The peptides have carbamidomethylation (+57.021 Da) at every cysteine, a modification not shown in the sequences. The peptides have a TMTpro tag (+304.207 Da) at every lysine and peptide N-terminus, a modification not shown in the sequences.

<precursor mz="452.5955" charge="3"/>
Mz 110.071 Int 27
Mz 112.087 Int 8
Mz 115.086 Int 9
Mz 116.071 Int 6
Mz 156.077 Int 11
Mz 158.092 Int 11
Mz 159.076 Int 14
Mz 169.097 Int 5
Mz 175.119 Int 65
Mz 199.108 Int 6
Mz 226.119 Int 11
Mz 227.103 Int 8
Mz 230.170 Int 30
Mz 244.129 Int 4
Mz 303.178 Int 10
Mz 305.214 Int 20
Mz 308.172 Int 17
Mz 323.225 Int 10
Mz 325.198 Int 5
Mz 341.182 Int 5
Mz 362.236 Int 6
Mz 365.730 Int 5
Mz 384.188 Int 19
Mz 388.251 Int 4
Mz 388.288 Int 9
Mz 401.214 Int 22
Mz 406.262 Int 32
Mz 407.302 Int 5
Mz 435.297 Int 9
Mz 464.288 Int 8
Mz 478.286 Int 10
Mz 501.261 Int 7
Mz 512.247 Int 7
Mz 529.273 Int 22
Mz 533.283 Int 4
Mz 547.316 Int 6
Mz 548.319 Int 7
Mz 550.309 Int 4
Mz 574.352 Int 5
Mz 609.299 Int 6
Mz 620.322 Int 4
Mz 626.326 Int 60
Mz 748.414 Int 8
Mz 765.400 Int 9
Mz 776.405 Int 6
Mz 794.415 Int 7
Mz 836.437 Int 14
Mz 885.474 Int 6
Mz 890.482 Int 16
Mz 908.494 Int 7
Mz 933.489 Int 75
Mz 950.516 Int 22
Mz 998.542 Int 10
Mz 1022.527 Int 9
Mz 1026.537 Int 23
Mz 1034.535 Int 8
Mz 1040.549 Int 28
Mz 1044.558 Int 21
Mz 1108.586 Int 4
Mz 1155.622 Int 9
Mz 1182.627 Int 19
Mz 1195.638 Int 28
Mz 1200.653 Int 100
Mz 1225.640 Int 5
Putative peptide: TPARPQPER
Probability correct: 0.99
PTMs: only the fixed ones | Mass error: +0.4 ppm | Matched intensity: 43% | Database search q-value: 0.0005 | Source protein: H1.10 linker histone (H1f10, A0A991ENW0) | Position in protein: 198-206 | Measured neutral mass: 1354.765 Da | Residues whose order the peaks leave open: P2-A3, P7-E8
Labelled peaks: 112.09 [R-NH3 immonium], 158.09 [y1-NH3], 175.12 [y1], 305.21 [whole tag], 325.20 [int PAR], 365.73 [b4²⁺], 384.19 [y3-NH3], 401.21 [y3], 406.26 [b1], 478.29 [b6²⁺], 512.25 [y4-NH3], 529.27 [y4], 550.31 [int PARPQ], 574.35 [b3], 609.30 [y5-NH3], 626.33 [y5], 765.40 [y6-NH3], 836.44 [y7-NH3], 933.49 [y8-NH3], 950.52 [y8]

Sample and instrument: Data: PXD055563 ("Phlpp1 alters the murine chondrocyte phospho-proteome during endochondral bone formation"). The sample was prepared from Mus musculus. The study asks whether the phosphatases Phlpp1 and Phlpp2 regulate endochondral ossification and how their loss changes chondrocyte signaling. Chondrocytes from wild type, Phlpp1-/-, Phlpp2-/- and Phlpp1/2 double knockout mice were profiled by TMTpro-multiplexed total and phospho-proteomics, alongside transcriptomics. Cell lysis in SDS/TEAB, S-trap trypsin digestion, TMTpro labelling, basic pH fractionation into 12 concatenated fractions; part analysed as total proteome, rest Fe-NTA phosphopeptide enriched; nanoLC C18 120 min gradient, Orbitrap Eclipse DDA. Experimental condition: material: chondrocytes; extract: total protein (unenriched); fraction: 07. Proteolysis was carried out with trypsin.